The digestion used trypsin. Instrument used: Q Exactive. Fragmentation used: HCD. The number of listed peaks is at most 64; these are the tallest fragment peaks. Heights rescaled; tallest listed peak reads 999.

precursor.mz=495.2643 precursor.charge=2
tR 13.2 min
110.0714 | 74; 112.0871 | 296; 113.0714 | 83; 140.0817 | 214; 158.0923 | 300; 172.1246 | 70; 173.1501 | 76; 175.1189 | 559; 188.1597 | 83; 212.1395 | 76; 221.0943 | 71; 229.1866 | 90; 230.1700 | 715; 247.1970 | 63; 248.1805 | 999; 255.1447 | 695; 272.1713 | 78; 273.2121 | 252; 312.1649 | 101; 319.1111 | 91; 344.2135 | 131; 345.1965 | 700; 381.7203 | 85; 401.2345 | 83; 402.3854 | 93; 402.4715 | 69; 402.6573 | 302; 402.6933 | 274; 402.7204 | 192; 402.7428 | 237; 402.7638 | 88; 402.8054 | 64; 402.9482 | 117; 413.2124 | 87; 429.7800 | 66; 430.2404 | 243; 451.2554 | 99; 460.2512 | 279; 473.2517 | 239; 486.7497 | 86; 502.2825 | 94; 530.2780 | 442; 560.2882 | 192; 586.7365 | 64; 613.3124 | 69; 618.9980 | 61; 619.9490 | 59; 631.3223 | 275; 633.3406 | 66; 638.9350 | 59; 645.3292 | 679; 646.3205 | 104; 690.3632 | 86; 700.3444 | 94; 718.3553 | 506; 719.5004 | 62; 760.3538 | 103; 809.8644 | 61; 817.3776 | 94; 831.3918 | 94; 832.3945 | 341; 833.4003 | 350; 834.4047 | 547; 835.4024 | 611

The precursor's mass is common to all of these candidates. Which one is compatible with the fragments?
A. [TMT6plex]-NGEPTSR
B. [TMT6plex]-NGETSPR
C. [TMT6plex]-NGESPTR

Answer: B

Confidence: very high
Fragment annotation: 175.12 (y1), 272.17 (y2), 460.25 (y4), 646.32 (y6), 344.21 (b1), 401.23 (b2), 530.28 (b3), 631.32 (b4), 718.36 (b5), 158.09 (y1-NH3), 255.14 (y2-NH3), 613.31 (b4-H2O), 700.34 (b5-H2O), 502.28 (a3), 690.36 (a5), 486.75 (precursor-NH3++), 112.09 (immonium R-NH3), 230.17 (whole tag)